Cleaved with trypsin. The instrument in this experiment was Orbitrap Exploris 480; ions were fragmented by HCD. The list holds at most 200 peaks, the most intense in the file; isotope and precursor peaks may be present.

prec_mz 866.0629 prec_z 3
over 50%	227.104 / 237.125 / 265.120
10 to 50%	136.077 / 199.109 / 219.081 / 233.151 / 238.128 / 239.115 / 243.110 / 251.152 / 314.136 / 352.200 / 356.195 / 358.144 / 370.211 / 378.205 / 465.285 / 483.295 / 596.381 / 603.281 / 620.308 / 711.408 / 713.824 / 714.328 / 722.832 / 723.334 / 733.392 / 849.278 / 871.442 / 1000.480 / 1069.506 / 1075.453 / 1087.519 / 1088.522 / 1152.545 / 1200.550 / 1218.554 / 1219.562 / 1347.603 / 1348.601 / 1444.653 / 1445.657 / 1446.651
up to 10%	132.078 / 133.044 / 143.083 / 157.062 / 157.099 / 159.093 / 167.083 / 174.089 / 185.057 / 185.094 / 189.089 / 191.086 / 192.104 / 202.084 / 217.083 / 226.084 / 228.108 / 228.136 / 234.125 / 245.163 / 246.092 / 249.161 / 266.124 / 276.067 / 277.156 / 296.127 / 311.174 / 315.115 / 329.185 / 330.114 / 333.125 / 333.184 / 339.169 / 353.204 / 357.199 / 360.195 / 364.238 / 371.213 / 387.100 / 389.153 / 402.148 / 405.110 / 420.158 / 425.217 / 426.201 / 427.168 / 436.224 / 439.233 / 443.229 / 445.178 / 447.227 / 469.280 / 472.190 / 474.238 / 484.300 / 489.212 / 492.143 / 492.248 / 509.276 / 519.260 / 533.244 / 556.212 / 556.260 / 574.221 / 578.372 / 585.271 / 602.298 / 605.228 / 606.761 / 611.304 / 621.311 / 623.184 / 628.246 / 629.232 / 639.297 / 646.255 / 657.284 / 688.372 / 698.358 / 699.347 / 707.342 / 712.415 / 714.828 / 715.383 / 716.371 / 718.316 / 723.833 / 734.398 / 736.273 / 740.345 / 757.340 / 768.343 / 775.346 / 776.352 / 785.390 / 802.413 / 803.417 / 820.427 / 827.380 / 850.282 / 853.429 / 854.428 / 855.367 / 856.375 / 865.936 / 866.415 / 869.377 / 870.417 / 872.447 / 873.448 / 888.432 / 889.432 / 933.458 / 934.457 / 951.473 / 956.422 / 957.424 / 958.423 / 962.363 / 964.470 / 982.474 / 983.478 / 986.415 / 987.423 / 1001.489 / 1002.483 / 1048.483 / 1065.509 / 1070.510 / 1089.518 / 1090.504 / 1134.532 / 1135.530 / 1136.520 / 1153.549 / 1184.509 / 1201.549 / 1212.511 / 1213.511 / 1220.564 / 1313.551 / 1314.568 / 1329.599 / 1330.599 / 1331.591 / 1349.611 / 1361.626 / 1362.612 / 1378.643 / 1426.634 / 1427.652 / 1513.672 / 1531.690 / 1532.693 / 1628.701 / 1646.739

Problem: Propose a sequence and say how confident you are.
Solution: TYINQLSMNSPEMSEC[Carbamidomethyl]DILHTL 99%

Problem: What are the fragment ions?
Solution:
y2: 233.15
y3: 370.21
y4: 483.30
y5: 596.38
y6: 711.41
y7: 871.44
y7(2+): 436.22
y8: 1000.48
y9: 1087.52
y10: 1218.55
y11: 1347.60
y12: 1444.65
y12(2+): 722.83
y13: 1531.69
b2: 265.12
b3: 378.21
b4: 492.25
b5: 620.31
b6: 733.39
b7: 820.43
b8: 951.47
b9: 1065.51
b10: 1152.55
b12: 1378.64
y3-H2O: 352.20
y4-H2O: 465.29
y5-H2O: 578.37
y7-H2O: 853.43
y8-H2O: 982.47
y9-H2O: 1069.51
y10-H2O: 1200.55
y11-H2O: 1329.60
y12-H2O: 1426.63
y12-H2O(2+): 713.82
y13-H2O: 1513.67
y13-H2O(2+): 757.34
y14-NH3: 1628.70
b3-H2O: 360.20
b4-H2O: 474.24
b5-H2O: 602.30
b5-NH3: 603.28
b6-H2O: 715.38
b6-NH3: 716.37
b7-H2O: 802.41
b8-H2O: 933.46
b9-NH3: 1048.48
b10-H2O: 1134.53
a2: 237.13
SP-CO internal: 157.10
SP-H2O internal: 167.08
NS-CO internal: 174.09
SP internal: 185.09
SE-CO internal: 189.09
SM-CO internal: 191.09
PE-CO internal: 199.11
NS internal: 202.08
SE internal: 217.08
SM internal: 219.08
PE internal: 227.10
IN internal: 228.14
HT internal: 239.12
NQ internal: 243.11
MN internal: 246.09
YI-CO internal: 249.16
LH internal: 251.15
C[Carbamidomethyl]D internal: 276.07
YI internal: 277.16
SPE-H2O internal: 296.13
QLS-H2O internal: 311.17
SPE internal: 314.14
SMN-H2O internal: 315.12
QLS internal: 329.19
SMN internal: 333.13
INQ internal: 356.20
PEM internal: 358.14
ILH internal: 364.24
EC[Carbamidomethyl]D-H2O internal: 387.10
C[Carbamidomethyl]DI internal: 389.15
EC[Carbamidomethyl]D internal: 405.11
SMNS internal: 420.16
NQLS internal: 443.23
SPEM internal: 445.18
INQL internal: 469.28
SEC[Carbamidomethyl]D internal: 492.14
YINQ internal: 519.26
PEMSE internal: 574.22
immonium C(cam): 133.04
immonium Y: 136.08
PE internal 13C: 228.11
a2 13C: 238.13
b2 13C: 266.12
y3-H2O 13C: 353.20
INQ internal 13C: 357.20
y3 13C: 371.21
y4 13C: 484.30
b5 13C: 621.31
y6 13C: 712.42
y12-H2O(2+) 13C: 714.33
y12-H2O(2+) 13C2: 714.83
y12(2+) 13C: 723.33
y12(2+) 13C2: 723.83
b6 13C: 734.40
b7-H2O 13C: 803.42
y7-H2O 13C: 854.43
y7 13C: 872.45
y7 13C2: 873.45
b8-H2O 13C: 934.46
y8-H2O 13C: 983.48
y8 13C: 1001.49
y8 13C2: 1002.48
y9-H2O 13C: 1070.51
y9 13C: 1088.52
y9 13C2: 1089.52
b10-H2O 13C: 1135.53
b10 13C: 1153.55
y10-H2O 13C: 1201.55
y10 13C: 1219.56
y10 13C2: 1220.56
y11-H2O 13C: 1330.60
y11-H2O 13C2: 1331.59
y11 13C: 1348.60
y11 13C2: 1349.61
y12 13C: 1445.66
y12 13C2: 1446.65
y13 13C: 1532.69

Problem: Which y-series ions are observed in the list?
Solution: y2, y3, y4, y5, y6, y7, y8, y9, y10, y11, y12 and y13.

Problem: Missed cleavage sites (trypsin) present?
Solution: There are none.

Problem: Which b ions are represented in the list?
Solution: b2, b3, b4, b5, b6, b7, b8, b9, b10 and b12.